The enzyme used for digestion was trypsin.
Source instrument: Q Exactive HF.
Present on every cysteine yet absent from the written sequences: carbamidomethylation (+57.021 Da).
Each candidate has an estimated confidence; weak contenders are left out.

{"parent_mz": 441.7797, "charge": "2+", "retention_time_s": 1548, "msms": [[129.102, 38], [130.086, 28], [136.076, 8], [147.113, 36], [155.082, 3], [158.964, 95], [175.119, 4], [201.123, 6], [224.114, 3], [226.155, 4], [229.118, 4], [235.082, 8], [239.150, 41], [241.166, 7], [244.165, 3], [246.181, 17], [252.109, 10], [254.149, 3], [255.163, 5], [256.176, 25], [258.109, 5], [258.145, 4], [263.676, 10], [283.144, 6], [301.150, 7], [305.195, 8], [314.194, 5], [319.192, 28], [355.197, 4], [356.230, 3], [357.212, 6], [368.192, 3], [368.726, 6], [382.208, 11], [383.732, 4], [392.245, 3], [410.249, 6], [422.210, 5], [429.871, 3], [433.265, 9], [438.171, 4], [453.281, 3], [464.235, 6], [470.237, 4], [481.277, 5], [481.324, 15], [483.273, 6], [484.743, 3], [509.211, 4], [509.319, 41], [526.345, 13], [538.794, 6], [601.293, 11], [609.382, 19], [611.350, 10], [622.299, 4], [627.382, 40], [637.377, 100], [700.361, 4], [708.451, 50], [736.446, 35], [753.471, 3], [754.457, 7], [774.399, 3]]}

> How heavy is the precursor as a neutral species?
Neutral mass = 2 × (m/z − 1.00728) = 881.545 Da.

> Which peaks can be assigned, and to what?
147.113: y1 | 246.181: y2 | 627.382: y6 | 314.194: y6²⁺ | 392.245: y7²⁺ | 256.176: b2 | 410.249: b4 | 509.319: b5 | 255.163: b5²⁺ | 637.377: b6 | 319.192: b6²⁺ | 736.446: b7 | 368.726: b7²⁺ | 129.102: y1-H2O | 130.086: y1-NH3 | 356.230: y3-H2O | 357.212: y3-NH3 | 383.732: y7-NH3²⁺ | 239.150: b2-NH3 | 481.324: a5 | 609.382: a6 | 708.451: a7 | 433.265: precursor-NH3²⁺ | 155.082: int. PG | 254.149: int. PGV | 382.208: int. PGVQ | 481.277: int. PGVQV

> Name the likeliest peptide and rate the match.
1) VRPGVQVK | 95%

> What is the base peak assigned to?
That's b6 at m/z 637.377, in other words the first 6 residues (VRPGVQ), charge 1+.

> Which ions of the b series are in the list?
b2, b4, b5, b6 and b7.

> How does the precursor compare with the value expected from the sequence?
The calculated m/z is 441.7796, so the error is +0.2 ppm.